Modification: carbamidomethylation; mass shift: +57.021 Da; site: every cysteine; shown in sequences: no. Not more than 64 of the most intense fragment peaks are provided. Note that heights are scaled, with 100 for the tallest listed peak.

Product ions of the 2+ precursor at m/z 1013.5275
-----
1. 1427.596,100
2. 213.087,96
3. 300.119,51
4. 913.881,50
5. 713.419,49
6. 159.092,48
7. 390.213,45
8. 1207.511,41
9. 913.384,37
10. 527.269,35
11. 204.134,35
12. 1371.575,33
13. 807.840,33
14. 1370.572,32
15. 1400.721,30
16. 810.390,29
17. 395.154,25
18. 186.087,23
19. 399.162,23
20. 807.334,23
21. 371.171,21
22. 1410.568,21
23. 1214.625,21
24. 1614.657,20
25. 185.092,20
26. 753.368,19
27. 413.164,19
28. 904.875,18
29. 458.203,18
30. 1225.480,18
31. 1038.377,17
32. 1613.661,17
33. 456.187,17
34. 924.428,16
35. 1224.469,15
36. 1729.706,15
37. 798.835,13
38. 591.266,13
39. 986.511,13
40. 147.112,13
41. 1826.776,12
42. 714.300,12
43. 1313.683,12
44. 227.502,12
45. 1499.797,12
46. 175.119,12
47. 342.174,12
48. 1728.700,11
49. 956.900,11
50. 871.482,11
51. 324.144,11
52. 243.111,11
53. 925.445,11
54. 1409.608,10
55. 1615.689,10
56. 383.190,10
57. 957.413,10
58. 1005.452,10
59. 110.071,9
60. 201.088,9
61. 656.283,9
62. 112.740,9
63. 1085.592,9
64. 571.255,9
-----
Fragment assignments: 147.112 y1; 186.087 b2; 342.174 b4; 713.419 y7; 871.482 y9; 924.428 b10-NH3; 986.511 y10; 1085.592 y11; 1214.625 y12; 1313.683 y13; 1400.721 y14; 1499.797 y15
Match: GQVGGQVSVEVDSAPGIDLAK [0.99]
Mods: none
Elemental formula: C86H144N24O32
Theoretical neutral mass: 2025.0378 Da
Share of listed intensity explained: 15%
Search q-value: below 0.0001
Protein: Keratin, type I cytoskeletal 19 (KRT19, P08728)
Protein positions: 226-246

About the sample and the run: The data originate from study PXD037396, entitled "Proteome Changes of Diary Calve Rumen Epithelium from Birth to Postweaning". Organism of origin: Bos taurus. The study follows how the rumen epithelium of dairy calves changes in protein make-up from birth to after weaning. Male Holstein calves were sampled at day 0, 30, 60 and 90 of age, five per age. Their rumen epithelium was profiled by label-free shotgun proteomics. Experimental condition: strain: Holstein; material: rumen epithelium. Peptides were generated by digestion with trypsin. These are HCD spectra acquired on Q Exactive HF.